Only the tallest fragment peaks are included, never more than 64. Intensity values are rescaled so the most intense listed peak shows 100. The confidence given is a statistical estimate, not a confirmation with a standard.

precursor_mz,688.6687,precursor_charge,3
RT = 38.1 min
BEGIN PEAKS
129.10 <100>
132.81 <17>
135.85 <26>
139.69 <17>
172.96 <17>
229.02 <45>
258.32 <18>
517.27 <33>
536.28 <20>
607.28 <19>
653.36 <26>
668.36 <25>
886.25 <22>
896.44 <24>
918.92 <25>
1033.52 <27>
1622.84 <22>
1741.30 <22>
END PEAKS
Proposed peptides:
- KVETSDEEIHDLHQRID (prob. 0.90)
Modified residues: none | Formula: C86H138N26O33 | Precursor mass error: -3.7 ppm | Matched intensity: 27% | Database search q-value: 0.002 | Protein: Epoxide hydrolase 1 (EPHX1, P07099) | Protein positions: 52-68 | Species: Homo sapiens | Neutral mass: 2062.984 Da | Order not shown by the fragments: K1-V2, E3-I9, D11-L12, H13-D17
Peak annotations:
* 668.36 = y5
* 896.44 = y7
* 1033.52 = y8
* 517.27 = y8^2+
* 918.92 = y15^2+

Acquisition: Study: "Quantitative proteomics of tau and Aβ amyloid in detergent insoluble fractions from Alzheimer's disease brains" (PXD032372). Taxonomy: Homo sapiens. Sample details: material: frontal cortex; clinical group: Alzheimer's disease. The digest was prepared with Lys-N. Acquisition: HCD on Orbitrap Eclipse.